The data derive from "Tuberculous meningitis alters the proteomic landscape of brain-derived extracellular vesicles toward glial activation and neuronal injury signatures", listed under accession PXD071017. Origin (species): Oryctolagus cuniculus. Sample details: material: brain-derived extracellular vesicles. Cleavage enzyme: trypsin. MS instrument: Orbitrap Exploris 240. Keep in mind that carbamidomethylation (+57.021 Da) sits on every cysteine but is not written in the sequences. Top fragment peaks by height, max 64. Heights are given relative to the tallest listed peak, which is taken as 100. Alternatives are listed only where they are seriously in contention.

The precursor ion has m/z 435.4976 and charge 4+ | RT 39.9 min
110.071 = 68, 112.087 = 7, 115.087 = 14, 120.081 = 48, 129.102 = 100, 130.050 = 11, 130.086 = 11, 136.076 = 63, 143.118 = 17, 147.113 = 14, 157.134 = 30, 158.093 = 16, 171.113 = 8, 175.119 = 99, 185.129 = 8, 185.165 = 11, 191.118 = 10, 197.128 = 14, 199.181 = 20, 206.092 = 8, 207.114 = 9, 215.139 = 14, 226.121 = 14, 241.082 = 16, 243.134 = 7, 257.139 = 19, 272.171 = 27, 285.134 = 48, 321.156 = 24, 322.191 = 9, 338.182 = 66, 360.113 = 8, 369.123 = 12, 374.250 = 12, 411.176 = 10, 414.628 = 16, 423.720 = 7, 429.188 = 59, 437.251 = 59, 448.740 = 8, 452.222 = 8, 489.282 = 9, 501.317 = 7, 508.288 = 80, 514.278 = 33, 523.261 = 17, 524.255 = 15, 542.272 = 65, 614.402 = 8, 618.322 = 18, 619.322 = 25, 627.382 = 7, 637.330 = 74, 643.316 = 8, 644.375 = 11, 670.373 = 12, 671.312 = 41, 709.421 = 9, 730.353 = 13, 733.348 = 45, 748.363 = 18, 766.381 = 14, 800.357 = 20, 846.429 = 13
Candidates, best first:
1. ALKPQLELIDEDAKR [confident, 99%]
Modified residues: none
Calculated monoisotopic mass: 1737.9625 Da
Mass error: -0.7 ppm
Explained intensity: 18%
Cleavages seen: 7 of 14
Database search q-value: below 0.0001
Protein's organism: Oryctolagus cuniculus
Stretches of unproven order: A1-L2, K3-L8, A13-K14
Annotated peaks:
112.09 imm R-NH3
157.13 a2
158.09 y1-NH3
175.12 y1
185.13 b2
197.13 b4-NH3^2
374.25 y3
423.72 y7^2
489.28 y4
618.32 y5
733.35 y6
846.43 y7